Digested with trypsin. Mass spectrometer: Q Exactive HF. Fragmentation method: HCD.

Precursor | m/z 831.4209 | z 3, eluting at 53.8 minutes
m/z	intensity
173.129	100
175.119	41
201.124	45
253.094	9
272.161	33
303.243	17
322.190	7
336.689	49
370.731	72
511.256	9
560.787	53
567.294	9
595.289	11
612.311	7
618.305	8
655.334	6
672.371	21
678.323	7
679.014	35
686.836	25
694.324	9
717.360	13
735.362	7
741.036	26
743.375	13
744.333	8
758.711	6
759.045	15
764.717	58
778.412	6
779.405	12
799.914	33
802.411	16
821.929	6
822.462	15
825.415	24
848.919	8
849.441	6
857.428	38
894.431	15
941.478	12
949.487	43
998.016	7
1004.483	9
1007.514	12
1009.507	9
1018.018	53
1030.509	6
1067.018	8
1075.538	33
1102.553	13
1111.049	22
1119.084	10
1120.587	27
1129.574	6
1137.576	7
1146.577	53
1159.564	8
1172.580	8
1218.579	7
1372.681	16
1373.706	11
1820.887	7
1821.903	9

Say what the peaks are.
- 175.12: y_1+ +R
- 672.37: y_5+
- 336.69: y_5++
- 511.26: y_8++ +SFD
- 560.79: y_9++ +V
- 618.31: y_10++ +D
- 743.38: y_12++ +IH
- 799.91: y_13++ +L
- 857.43: y_14++ +D
- 949.49: y_15++ +K(+56.03)
- 1018.02: y_16++ +H
- 1075.54: y_17++ +D
- 1111.05: y_18++ +A
- 741.04: y_18+++
- 1146.58: y_19++ +A
- 764.72: y_19+++
- 802.41: y_20+++ +I
- 201.12: b_2+ +SI
- 272.16: b_3+ +A
- 595.29: b_6+ +ADH
- 779.41: b_7+ +K(+56.03)
- 894.43: b_8+ +D
- 1007.51: b_9+ +L
- 1372.68: b_12+ +IHD
- 1820.89: b_16+
- 1159.56: b_20++
- 1004.48: y_8-NH3+
- 1102.55: y_9-H2O+
- 1218.58: y_10-NH3+
- 848.92: y_14-NH3++
- 1009.51: y_16-NH3++
- 1067.02: y_17-NH3++
- 1137.58: y_19-H2O++
- 173.13: a_2+
- 825.42: precursor-H2O+++
- 253.09: int. DH
- 322.19: int. HK(+56.03)
- 1821.90: b_16+ isotope

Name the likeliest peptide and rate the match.
* SIAADHK(+56.03)DLIHDVSFDFHGRR (prob. 90%)